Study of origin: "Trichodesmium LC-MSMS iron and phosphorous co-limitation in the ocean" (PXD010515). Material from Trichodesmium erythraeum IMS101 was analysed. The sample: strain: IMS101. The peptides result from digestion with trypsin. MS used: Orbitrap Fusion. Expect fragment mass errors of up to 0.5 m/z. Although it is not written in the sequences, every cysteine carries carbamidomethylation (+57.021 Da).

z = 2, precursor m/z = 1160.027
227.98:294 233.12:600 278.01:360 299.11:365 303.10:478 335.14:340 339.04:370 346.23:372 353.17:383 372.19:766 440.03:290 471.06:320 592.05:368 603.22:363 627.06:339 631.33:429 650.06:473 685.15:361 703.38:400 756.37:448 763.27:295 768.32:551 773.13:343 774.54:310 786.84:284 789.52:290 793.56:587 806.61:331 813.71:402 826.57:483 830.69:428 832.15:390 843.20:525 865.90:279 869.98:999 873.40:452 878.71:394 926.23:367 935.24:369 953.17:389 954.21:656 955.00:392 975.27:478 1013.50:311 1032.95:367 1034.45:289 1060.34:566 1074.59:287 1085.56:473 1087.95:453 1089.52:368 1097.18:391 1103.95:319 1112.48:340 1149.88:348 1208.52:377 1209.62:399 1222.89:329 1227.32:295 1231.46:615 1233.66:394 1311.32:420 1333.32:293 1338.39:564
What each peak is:
a2	233.12
y3	372.19
y5	650.06
y6	763.27
b7	873.40
y7	926.23
y8	1089.52
Likeliest peptide: LFYDNYGVEEYYLYDPQK
ID confidence: 0.90
Modified residues: none
Calculated monoisotopic mass: 2318.0419 Da
Share of listed intensity explained: 13%
Backbone bonds with an ion: 6 of 17
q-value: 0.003
Protein match: Putative restriction endonuclease domain-containing protein (Tery_4500, Q10W88)
Location: 118-135
Measured neutral mass: 2318.039 Da
Order not fixed by the main ion series: L1-G7, V8-E10, Y14-D15, P16-K18